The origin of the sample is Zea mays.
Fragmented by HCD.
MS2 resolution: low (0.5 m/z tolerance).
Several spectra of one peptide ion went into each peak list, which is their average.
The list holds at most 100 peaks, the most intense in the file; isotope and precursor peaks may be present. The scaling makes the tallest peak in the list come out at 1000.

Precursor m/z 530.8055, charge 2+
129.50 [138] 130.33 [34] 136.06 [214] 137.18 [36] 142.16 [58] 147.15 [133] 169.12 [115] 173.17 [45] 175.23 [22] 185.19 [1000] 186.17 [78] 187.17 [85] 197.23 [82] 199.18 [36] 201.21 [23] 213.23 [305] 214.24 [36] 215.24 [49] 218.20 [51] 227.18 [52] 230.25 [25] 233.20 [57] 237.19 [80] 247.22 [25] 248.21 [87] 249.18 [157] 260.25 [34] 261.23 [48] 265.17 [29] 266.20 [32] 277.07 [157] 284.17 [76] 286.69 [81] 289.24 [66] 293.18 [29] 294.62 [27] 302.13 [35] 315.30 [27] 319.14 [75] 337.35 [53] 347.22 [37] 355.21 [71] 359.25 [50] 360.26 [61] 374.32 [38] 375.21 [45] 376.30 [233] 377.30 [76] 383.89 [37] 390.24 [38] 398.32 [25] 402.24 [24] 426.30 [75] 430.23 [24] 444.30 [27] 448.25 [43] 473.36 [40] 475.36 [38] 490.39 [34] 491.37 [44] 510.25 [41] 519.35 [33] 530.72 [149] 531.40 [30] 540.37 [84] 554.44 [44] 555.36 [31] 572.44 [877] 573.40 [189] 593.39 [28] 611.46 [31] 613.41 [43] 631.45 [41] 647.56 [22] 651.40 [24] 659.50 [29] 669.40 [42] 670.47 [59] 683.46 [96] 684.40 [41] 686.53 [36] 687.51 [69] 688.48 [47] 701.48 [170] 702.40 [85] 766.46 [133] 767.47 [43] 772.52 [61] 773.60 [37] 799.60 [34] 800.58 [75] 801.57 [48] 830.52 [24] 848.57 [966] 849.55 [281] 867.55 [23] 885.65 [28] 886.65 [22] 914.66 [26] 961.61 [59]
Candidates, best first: {"VIFEPVSAAK": "99%"}
PTMs: none
Calculated monoisotopic mass: 1059.5964 Da
Cleavages seen: 9 of 9
Protein: Ent-copalyl diphosphate synthase 2, chloroplastic (CPPS2, A0A1D6K6U5)
Organism: Zea mays
Order not fixed by the main ion series: none
Peaks accounted for: y1 = 147.15 | y2 = 218.20 | y3 = 289.24 | y4 = 376.30 | y5 = 475.36 | y6 = 572.44 | y6²⁺ = 286.69 | y7 = 701.48 | y8 = 848.57 | y9 = 961.61 | b2 = 213.23 | b3 = 360.26 | b7 = 772.52 | b9 = 914.66 | y2-NH3 = 201.21 | y4-NH3 = 359.25 | y6-H2O = 554.44 | y7-H2O = 683.46 | y8-H2O = 830.52 | a2 = 185.19 | y4 13C = 377.30 | y6 13C = 573.40 | y7 13C = 702.40 | b7 13C = 773.60 | y8 13C = 849.55